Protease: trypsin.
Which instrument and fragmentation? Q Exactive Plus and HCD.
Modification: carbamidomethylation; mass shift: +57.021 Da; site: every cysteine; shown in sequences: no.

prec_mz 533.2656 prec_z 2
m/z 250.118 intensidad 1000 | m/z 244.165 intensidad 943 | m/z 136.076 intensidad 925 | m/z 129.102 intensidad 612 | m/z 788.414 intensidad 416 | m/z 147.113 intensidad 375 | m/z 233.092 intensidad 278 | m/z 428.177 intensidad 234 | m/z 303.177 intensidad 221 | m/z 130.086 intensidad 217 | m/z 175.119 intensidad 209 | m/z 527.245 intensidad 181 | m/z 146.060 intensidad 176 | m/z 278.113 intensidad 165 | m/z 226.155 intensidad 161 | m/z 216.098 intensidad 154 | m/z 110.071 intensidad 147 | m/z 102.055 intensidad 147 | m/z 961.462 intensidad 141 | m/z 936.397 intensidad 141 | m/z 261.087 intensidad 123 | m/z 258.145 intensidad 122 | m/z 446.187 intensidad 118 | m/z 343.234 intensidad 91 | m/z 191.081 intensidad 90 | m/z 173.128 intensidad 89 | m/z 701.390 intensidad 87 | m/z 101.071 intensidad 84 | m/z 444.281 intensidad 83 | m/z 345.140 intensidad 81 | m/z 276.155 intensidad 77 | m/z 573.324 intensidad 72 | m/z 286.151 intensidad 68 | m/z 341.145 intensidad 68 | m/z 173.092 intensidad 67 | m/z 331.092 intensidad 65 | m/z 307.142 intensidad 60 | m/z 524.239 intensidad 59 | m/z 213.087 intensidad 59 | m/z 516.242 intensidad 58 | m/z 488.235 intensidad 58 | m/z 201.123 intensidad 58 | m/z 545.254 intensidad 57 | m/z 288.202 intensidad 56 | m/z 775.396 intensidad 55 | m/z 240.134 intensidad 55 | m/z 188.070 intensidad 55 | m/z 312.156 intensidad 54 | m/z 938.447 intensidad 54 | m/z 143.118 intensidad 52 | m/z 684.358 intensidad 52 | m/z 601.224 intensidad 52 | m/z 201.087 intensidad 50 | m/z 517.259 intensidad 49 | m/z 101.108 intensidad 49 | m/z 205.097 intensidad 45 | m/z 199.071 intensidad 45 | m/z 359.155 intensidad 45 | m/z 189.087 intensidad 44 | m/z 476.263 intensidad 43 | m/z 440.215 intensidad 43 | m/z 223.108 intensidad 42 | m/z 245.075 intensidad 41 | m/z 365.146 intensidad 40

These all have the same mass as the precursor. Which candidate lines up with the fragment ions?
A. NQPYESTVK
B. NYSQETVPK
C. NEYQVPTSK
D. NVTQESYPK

B = NYSQETVPK. How many b and y ions match? 1 for A, 8 for B, 1 for C and 3 for D.

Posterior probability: 0.99
Assignments: 101.071 (Q immonium) | 101.108 (K immonium) | 102.055 (E immonium) | 129.102 (y1-H2O) | 130.086 (y1-NH3) | 136.076 (Y immonium) | 147.113 (y1) | 173.128 (int. TV-CO) | 201.123 (int. TV) | 216.098 (int. SQ) | 226.155 (y2-H2O) | 244.165 (y2) | 250.118 (a2) | 261.087 (b2-NH3) | 278.113 (b2) | 341.145 (int. QET-H2O) | 343.234 (y3) | 345.140 (int. SQE) | 359.155 (int. QET) | 365.146 (b3) | 444.281 (y4) | 446.187 (int. SQET) | 573.324 (y5) | 684.358 (y6-NH3) | 788.414 (y7)